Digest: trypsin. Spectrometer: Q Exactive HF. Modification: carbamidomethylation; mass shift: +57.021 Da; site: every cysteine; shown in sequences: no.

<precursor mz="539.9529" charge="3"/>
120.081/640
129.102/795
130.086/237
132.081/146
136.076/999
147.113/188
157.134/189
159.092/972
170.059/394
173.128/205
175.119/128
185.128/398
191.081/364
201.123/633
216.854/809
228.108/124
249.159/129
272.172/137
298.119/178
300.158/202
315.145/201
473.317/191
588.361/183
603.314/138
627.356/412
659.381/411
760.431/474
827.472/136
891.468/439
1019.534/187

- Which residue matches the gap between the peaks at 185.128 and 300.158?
  Spacing 115.030 -> aspartate (D), residue mass 115.027.

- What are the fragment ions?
  y1	147.113
y4	473.317
y6	659.381
y7	760.431
y8	891.468
y9	1019.534
y10^2	603.314
b2	185.128
b3	300.158
y1-H2O	129.102
y1-NH3	130.086
a2	157.134
Imm-W	159.092

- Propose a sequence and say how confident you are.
  IADIWQMTADAVRK
P(correct): 99%
Could also be: none in contention

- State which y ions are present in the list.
  y1, y4, y6, y7, y8, y9 and y10.

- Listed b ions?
  b2 and b3.

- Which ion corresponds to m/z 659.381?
  What appears at m/z 659.381 is y6, namely the last 6 residues (ADAVRK), charge 1+.

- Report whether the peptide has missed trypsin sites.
  The count is 1, after R13.